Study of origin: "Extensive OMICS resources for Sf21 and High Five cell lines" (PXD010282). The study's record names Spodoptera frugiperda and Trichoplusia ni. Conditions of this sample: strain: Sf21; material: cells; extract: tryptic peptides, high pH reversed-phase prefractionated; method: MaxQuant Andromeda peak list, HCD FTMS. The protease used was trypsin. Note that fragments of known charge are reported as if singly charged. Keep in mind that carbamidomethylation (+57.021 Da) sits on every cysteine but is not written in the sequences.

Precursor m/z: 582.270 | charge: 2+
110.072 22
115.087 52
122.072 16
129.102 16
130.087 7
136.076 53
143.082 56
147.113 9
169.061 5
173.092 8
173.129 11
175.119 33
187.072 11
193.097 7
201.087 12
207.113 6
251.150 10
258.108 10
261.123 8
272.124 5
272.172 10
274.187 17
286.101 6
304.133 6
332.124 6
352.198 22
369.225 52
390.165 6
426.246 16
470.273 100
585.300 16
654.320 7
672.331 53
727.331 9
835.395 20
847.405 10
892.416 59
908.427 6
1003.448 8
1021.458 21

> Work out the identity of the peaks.
115.087 a(2)
136.076 imm. Y
143.082 b(2)
169.061 internal-EG-H2O
173.092 internal-AE-CO
175.119 y(1)
187.072 internal-EG
201.087 internal-AE
258.108 internal-AEG
272.124 b(3)
272.172 y(2)
352.198 y(3)-NH3
369.225 y(3)
470.273 y(4)
585.300 y(5)
654.320 y(6)-H2O
672.331 y(6)
835.395 y(7)
892.416 y(8)
1003.448 y(9)-H2O
1021.458 y(9)

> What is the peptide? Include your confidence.
AAEGYSDTPPR - 99%

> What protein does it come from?
Glycogen [starch] synthase (LOC118280302, A0A9R0F125, Spodoptera frugiperda), residues 176 to 186; number of other genes with the same peptide: 1.

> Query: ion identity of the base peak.
You are looking at y(4) at m/z 470.273, which corresponds to the last 4 residues (TPPR), charge 1+.

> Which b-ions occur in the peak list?
b2 and b3.

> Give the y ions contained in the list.
y1, y2, y3, y4, y5, y6, y7, y8 and y9.